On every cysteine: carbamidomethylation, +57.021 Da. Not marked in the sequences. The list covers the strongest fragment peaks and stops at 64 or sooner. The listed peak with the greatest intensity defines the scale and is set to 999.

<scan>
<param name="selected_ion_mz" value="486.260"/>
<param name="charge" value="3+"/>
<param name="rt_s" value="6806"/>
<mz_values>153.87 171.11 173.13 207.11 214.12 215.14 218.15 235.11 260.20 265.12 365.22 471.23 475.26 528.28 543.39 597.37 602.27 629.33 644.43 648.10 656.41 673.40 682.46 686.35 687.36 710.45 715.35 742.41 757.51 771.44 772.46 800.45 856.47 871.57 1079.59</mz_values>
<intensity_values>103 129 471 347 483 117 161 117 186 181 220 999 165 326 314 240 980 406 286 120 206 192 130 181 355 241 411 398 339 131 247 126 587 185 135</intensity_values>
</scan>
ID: RAGADMIITYFAK
ID confidence: firm
Modified residues: none
Bond coverage: 7 of 12
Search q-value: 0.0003
Taxon: Aquifex aeolicus
Measured neutral mass: 1455.758 Da
Assigned peaks:
y(2) 218.15
y(3) 365.22
y(4) 528.28
y(5) 629.33
y(6) 742.41
b(5) 471.23
b(6) 602.27
b(7) 715.35
a(7) 687.36

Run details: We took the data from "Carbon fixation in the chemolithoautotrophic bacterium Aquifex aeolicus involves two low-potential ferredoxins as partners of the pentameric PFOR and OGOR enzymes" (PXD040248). The sample under study is from Aquifex aeolicus. The sample: strain: VF5; material: cells; medium: SME mineral medium with H2/CO2 and thiosulfate; time: late exponential phase; extract: soluble fraction. Proteins were subjected to digestion with trypsin. The peptide ions were fragmented by HCD; the mass spectrometer was Q Exactive.